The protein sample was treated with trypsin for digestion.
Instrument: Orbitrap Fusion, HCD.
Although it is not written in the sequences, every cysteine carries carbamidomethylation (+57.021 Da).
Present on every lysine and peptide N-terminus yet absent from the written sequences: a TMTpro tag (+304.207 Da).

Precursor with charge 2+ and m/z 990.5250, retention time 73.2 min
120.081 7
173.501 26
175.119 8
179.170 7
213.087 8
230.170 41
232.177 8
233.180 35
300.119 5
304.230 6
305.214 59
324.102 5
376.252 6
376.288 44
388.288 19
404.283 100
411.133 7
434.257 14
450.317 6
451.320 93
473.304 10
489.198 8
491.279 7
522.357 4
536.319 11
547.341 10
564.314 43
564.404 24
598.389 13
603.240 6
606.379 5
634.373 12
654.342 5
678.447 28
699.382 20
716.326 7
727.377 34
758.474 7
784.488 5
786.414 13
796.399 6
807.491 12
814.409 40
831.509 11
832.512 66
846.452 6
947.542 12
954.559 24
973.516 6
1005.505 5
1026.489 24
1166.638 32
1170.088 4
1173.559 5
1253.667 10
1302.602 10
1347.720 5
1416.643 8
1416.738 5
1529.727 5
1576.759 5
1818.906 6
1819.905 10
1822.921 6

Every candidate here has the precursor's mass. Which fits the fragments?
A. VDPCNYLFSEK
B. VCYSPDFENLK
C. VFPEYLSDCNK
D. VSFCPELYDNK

Option B.

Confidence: high, 99%
Annotated peaks: {"120.08": "Imm-F", "213.09": "internal PD", "300.12": "internal SPD", "305.21": "intact tag", "324.10": "internal CY", "376.29": "a1", "404.28": "b1", "411.13": "internal CYS", "451.32": "y1", "489.20": "internal PDFE", "536.32": "a2", "564.31": "b2", "564.40": "y2", "603.24": "internal PDFEN", "678.45": "y3", "699.38": "a3", "716.33": "internal PDFENL", "727.38": "b3", "786.41": "a4", "796.40": "b4-H2O", "807.49": "y4", "814.41": "b4", "954.56": "y5", "1026.49": "b6", "1166.64": "y7", "1173.56": "b7", "1253.67": "y8", "1302.60": "b8", "1416.64": "b9", "1416.74": "y9", "1529.73": "b10", "1576.76": "y10"}